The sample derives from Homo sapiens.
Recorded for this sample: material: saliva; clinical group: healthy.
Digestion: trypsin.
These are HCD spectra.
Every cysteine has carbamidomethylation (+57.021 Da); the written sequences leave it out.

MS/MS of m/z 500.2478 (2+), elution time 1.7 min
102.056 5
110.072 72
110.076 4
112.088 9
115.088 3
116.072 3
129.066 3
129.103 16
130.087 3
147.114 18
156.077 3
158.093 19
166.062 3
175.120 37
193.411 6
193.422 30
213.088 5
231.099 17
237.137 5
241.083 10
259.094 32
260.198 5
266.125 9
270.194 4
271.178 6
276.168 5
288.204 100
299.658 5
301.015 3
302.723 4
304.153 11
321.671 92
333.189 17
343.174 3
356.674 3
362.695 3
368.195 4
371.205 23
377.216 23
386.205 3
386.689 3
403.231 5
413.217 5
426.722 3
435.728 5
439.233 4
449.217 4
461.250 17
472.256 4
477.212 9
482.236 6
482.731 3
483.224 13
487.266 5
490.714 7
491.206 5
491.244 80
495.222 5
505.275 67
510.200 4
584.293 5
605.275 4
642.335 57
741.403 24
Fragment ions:
102.056 a1
110.072 immonium H
112.088 immonium R-17
158.093 y1-17
175.120 y1
231.099 a2
237.137 internal VH
241.083 b2-18
259.094 b2
266.125 internal HQ
276.168 y2
321.671 y5^2
362.695 y6-17^2
371.205 y6^2
377.216 y3
426.722 y7-18^2
435.728 y7^2
477.212 b4-18
487.266 y4-18
491.244 parent-18^2
495.222 b4
505.275 y4
605.275 b5-18
642.335 y5
741.403 y6
Match: EQ[Deamidated]VHQTTR
P(correct): 99%
Modifications: deamidation on Q2; Formula: C40H66N14O16; Mass error: +2.9 ppm; Taxon: Homo sapiens; Precursor neutral mass: 998.481 Da; Residues the ladder does not order: none